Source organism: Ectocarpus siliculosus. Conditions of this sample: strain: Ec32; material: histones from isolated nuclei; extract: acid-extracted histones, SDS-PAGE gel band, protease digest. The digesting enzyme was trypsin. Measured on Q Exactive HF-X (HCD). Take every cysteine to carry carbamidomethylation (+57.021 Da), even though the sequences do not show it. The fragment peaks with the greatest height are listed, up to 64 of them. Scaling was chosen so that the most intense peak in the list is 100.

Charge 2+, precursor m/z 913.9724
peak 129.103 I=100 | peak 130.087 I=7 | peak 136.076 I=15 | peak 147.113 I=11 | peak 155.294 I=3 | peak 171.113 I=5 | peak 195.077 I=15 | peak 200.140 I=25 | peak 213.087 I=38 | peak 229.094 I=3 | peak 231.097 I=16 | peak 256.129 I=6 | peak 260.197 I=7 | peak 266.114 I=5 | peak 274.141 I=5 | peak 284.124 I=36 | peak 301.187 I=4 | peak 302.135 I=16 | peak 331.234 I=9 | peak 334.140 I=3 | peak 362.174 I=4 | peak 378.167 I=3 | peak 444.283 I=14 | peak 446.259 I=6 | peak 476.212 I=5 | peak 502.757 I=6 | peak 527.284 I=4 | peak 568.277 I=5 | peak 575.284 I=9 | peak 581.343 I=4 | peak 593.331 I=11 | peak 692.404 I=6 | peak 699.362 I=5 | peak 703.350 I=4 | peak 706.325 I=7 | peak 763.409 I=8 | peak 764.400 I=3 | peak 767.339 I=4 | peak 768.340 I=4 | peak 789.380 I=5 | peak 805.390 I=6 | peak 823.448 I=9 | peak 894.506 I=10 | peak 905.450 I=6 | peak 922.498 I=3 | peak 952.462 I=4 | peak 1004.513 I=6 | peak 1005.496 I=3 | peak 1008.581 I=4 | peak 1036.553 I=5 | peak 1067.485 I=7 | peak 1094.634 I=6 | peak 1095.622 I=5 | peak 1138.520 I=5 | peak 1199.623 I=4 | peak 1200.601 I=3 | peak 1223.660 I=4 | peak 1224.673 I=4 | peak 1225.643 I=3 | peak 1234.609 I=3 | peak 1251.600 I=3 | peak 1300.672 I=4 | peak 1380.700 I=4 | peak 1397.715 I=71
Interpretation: [Acetyl]-STAKPTYNVMVFDAIK
ID confidence: near certain, 99%
Mods: acetylation on the N-terminus | Mass error: +1.0 ppm | Cleavages seen: 13 of 15 | Measured neutral mass: 1825.930 Da | Stretches of unproven order: S1-T2, N8-V9
Fragment assignments: y1-18 129.103; y1-17 130.087; Y immonium 136.076; y1 147.113; internal AK 200.140; b2-18 213.087; b2 231.097; y2 260.197; a3 274.141; b3-18 284.124; internal TAK 301.187; b3 302.135; y3 331.234; internal FDA 334.140; internal PTY 362.174; y4 446.259; internal PTYN 476.212; b9^2 502.757; b5 527.284; b10^2 568.277; internal PTYNV 575.284; y5 593.331; y6 692.404; y12^2 699.362; internal PTYNVM 706.325; y13^2 763.409; y7 823.448; b9 1004.513; y9 1036.553; y10 1199.623; b11 1234.609; y11 1300.672; y12-17 1380.700; y12 1397.715